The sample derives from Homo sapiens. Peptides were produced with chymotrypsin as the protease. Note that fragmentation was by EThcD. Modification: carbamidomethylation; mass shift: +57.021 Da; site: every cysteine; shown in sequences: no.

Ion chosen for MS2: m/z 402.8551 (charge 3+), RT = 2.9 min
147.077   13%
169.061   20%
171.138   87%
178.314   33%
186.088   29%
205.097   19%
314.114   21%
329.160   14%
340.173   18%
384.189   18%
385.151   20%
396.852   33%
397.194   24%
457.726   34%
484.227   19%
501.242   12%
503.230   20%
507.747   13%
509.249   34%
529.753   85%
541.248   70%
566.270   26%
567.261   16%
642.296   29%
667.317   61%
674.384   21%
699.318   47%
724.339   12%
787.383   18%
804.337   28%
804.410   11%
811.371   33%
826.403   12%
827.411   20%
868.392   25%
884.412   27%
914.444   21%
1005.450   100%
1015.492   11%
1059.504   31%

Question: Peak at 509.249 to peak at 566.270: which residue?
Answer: It works out to 57.021, which fits glycine (G) (residue mass 57.021).

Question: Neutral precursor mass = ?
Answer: The expression (m/z − 1.00728) × 3 evaluates to 1205.543 Da.

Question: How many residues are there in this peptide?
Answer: The peptide has 13 residues.

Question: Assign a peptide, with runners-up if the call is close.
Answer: GQHGSGTGKSSGF, 99%

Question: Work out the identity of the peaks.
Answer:
- y10, 884.412
- z5, 509.249
- z6, 566.270
- z7, 667.317
- z8, 724.339
- z9, 811.371
- z10, 868.392
- z11, 1005.450
- z11(2+), 503.230
- z12(2+), 567.261
- b2, 186.088
- c3, 340.173
- c4, 397.194
- c5, 484.227
- c6, 541.248
- c7, 642.296
- c8, 699.318
- c9, 827.411
- c10, 914.444
- c10(2+), 457.726
- c11(2+), 501.242
- c12(2+), 529.753
- y2-H2O, 205.097
- b2-NH3, 169.061
- c9-H, 826.403
- p-H2O(3+), 396.852

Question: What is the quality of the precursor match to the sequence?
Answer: The m/z calculates to 402.8548, so the error is +0.8 ppm.

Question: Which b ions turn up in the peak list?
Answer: b2.

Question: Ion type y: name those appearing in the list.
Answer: y10.